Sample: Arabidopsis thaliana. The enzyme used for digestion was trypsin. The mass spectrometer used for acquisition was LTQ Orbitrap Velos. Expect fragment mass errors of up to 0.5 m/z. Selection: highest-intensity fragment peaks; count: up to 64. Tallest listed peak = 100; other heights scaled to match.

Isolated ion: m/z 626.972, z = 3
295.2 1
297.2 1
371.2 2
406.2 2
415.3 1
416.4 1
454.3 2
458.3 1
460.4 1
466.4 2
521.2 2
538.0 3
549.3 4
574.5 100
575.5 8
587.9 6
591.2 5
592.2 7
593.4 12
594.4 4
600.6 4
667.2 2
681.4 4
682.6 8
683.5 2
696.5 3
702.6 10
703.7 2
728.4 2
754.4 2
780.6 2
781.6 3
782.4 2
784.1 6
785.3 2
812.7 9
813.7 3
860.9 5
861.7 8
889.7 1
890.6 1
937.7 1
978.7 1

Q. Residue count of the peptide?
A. It has 17 residues.

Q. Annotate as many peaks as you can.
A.
549.3	y5
696.5	y6 +F
538.0	y9^2 +HQL
702.6	y12^2 +AEE
784.1	y13^2 +Y
812.7	y14^2 +G
860.9	y15^2 +P
574.5	y15^3
593.4	y10-H2O^2 or y16^3

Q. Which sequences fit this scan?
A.
- TGPGYAEEHQLFPASFK [firm]

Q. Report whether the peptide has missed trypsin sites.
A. No missed sites.

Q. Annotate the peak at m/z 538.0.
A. The m/z 538.0 peak is y9^2, meaning the last 9 residues (HQLFPASFK), charge 2+.

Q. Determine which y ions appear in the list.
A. y5, y6, y9, y12, y13, y14 and y15.